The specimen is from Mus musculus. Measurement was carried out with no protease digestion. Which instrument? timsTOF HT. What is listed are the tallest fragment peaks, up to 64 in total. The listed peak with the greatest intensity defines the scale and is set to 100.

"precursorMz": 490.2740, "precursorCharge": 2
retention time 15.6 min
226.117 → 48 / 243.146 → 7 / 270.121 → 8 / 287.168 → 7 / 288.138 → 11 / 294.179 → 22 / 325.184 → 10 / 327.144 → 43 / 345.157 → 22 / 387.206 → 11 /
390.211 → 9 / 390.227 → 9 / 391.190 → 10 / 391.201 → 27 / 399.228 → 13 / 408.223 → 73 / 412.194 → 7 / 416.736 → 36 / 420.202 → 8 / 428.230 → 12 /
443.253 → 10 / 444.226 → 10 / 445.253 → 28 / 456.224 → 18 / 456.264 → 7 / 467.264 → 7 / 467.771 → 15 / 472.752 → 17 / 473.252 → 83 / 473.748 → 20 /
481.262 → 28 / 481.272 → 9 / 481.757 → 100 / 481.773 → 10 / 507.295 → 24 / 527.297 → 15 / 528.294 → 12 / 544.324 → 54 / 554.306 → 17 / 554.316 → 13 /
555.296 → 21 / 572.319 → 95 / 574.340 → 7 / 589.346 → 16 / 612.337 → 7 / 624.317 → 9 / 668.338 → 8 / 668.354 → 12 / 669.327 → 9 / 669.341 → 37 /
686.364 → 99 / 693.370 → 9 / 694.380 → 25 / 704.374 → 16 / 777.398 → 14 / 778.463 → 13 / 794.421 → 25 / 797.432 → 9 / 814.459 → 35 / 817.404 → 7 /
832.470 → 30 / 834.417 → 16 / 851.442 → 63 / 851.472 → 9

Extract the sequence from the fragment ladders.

The neutral mass calculated from the precursor m/z 490.2740 and charge 2+ is 978.533 Da.

y ladder (C-terminus first), start = water + proton (19.018):
y2 294.179: +275.161 = tentatively F + K, order unknown
y3 408.223: +114.044 = N
y4 507.295: +99.072 = V
y5 693.370: +186.075 = W
y6 794.421: +101.051 = T
y7 851.442: +57.021 = G
Whole peptide (MH+) minus the last y ion: 128.10 = K

Reading the b ions from the N-terminus, with a proton (1.007) as the start:
b ion 287.168: +286.161 = an unread stretch
b ion 473.252: +186.084 = W
b ion 572.319: +99.067 = V
b ion 686.364: +114.045 = N
b ion 814.459: +128.095 = K
Spacing between the final b ion and MH+ minus water: 147.07 = F

KGTWVNKF matches; calculated mass 978.529 Da.

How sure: confident
Identified fragments: parent-NH3++ 481.76; b6 686.36; b5 572.32; b4 473.25; y3 408.22; y7 851.44; a5 544.32; internal GTW-H2O 327.14; b6-NH3 669.34; b7 814.46; parent-H2O++ 481.26; y3-NH3 391.20; y6 794.42; y4 507.30; y2 294.18; internal GTW 345.16; b5-NH3 555.30; b4-NH3 456.22; b5-H2O 554.31; y7-NH3 834.42; y6-NH3 777.40; internal WVNK 528.29; b6-H2O 668.35; internal TWV 387.21; internal GTWV 444.23; y5 693.37; b7-NH3 797.43; b3 287.17; internal NK 243.15